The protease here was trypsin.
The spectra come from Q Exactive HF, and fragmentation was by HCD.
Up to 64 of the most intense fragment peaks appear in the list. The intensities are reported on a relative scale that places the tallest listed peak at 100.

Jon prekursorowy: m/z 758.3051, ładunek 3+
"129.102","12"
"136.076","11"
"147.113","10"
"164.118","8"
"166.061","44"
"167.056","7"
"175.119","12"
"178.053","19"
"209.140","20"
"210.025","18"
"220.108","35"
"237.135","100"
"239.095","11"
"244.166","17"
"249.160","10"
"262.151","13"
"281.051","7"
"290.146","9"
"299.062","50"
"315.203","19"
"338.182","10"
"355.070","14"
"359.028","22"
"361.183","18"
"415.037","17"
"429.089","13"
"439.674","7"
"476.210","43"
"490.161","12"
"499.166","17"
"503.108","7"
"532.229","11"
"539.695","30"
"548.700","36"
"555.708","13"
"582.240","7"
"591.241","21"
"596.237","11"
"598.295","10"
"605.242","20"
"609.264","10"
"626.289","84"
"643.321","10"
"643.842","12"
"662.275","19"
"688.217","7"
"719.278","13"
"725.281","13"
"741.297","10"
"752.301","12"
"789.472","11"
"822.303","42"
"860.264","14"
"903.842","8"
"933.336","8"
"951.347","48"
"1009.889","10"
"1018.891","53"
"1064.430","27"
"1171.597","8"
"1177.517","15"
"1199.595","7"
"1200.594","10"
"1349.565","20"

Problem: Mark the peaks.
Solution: 361.183 y3 +RAD, 476.210 y4 +D, 591.241 y5 +D, 662.275 y6 +A, 822.303 y7 +C(+57.02), 951.347 y8 +E, 1064.430 y9 +L, 1177.517 y10 +L, 1349.565 y12 +GD, 903.842 y15++ +C(+57.02)C(+57.02)H, 1018.891 y17++ +TE, 725.281 y18+++ +H, 237.135 b2 +VH, 338.182 b3 +T, 548.700 b9++, 605.242 b10++ +L, 933.336 y8-H2O, 1009.889 y17-H2O++, 539.695 b9-H2O++, 596.237 b10-H2O++, 209.140 a2, 752.301 p-H2O+++

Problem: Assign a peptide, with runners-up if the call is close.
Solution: VHTEC(+57.02)C(+57.02)HGDLLEC(+57.02)ADDRAD
Match confidence: 99%